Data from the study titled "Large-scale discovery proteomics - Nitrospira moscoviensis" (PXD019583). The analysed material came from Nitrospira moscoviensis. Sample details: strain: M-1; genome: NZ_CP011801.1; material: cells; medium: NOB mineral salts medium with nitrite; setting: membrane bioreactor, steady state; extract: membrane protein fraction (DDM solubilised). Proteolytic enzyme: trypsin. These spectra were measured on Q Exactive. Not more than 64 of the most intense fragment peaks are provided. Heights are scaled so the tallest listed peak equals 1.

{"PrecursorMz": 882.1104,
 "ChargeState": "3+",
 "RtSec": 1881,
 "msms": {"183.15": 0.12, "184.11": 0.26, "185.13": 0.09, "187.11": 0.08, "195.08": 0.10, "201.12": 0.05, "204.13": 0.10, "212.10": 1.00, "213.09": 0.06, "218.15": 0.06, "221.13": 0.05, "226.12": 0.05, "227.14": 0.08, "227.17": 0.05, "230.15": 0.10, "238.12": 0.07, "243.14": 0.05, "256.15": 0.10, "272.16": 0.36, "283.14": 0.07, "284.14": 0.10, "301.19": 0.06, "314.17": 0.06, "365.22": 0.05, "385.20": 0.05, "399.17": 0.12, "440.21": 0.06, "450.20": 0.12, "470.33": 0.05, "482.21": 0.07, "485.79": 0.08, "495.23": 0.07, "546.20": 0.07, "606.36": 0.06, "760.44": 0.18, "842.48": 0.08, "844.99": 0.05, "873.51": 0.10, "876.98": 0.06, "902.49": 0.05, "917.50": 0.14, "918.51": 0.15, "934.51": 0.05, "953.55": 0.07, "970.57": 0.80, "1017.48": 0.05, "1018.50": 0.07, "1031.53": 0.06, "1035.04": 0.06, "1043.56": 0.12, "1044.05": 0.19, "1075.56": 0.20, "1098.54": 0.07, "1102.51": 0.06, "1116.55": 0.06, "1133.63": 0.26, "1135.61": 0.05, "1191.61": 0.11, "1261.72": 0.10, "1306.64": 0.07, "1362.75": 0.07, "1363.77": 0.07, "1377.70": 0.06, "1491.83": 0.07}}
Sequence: [Gln->pyro-Glu]-QTAPNPWDM[Oxidation]IETKYPIGTRIEGK [good]
Mods: cyclisation to pyroglutamate on the N-terminus and oxidation on M9
Theoretical neutral mass: 2643.3003 Da
Error: +3.4 ppm
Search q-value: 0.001
Protein: Small ribosomal subunit protein bS1 (rpsA, A0A0K2G782)
Species: Nitrospira moscoviensis
Measured neutral mass: 2643.309 Da
Order not shown by the fragments: Q1-T2, A3-N5, P6-I10, G17-E21, G22-K23
Fragment ions: 204.13 is y2 +GK, 760.44 is y7, 873.51 is y8 +I, 970.57 is y9 +P, 485.79 is y9²⁺, 1133.63 is y10 +Y, 1261.72 is y11 +K, 1362.75 is y12 +T, 1491.83 is y13 +E, 1075.56 is y18²⁺, 213.09 is b2 +[Gln->pyro-Glu]-QT, 495.23 is b5 +APN, 187.11 is y2-NH3, 953.55 is y9-NH3, 1018.50 is y17-NH3²⁺, 1043.56 is y18-CH4SO²⁺, 195.08 is b2-H2O, 272.16 is int(IGT), 283.14 is int(APN), 546.20 is int(PWDM[Oxidation]), 1044.05 is y18-CH4SO²⁺+i, 1363.77 is y12+i